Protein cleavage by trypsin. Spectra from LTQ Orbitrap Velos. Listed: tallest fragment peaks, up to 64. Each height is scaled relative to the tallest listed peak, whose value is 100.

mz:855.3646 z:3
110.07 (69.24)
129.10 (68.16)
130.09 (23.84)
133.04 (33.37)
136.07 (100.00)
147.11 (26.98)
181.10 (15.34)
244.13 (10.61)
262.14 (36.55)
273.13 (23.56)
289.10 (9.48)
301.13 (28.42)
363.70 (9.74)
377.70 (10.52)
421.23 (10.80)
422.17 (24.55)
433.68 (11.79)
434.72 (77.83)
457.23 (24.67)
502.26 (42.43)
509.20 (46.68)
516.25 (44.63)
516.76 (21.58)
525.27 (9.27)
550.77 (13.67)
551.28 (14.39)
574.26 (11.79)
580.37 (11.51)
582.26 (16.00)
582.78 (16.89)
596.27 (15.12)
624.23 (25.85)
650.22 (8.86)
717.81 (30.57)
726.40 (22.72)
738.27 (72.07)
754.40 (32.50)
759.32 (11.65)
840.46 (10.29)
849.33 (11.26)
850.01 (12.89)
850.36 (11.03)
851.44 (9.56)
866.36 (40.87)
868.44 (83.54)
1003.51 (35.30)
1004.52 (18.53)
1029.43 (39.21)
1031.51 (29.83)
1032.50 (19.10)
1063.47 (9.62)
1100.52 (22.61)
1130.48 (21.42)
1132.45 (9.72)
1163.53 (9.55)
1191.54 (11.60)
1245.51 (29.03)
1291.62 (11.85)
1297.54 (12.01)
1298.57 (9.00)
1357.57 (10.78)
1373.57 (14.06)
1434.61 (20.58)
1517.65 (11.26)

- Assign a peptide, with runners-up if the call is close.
  HYRPTVNYC[Carbamidomethyl]QDTYKNDSC[Carbamidomethyl]DK - 99%

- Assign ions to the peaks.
  110.07 [Imm-H], 129.10 [y1-H2O], 130.09 [y1-NH3], 133.04 [Imm-C(cam)], 136.07 [Imm-Y], 147.11 [y1], 244.13 [y2-H2O], 262.14 [y2], 273.13 [a2], 289.10 [internal-C[Carbamidomethyl]Q], 301.13 [b2], 377.70 [b6^2+], 422.17 [y3], 433.68 [y7^2+], 434.72 [b7^2+], 457.23 [b3], 509.20 [y4], 516.25 [b8^2+], 596.27 [b9^2+], 624.23 [y5], 717.81 [b11^2+], 726.40 [a6], 738.27 [y6], 754.40 [b6], 759.32 [b12-H2O^2+], 849.33 [y7-NH3], 866.36 [y7], 868.44 [b7], 1003.51 [a8], 1029.43 [y8], 1031.51 [b8], 1063.47 [b17-NH3^2+], 1130.48 [y9], 1191.54 [b9], 1245.51 [y10], 1373.57 [y11], 1434.61 [b11], 1517.65 [b12-H2O]

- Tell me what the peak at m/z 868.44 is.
  The identity of the m/z 868.44 peak is b7: the first 7 residues (HYRPTVN), charge 1+.

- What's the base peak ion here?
  m/z 136.07 is labelled Imm-Y, which refers to the immonium ion of tyrosine.

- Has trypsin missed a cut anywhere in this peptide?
  No cut occurred after K14, so the count is 1.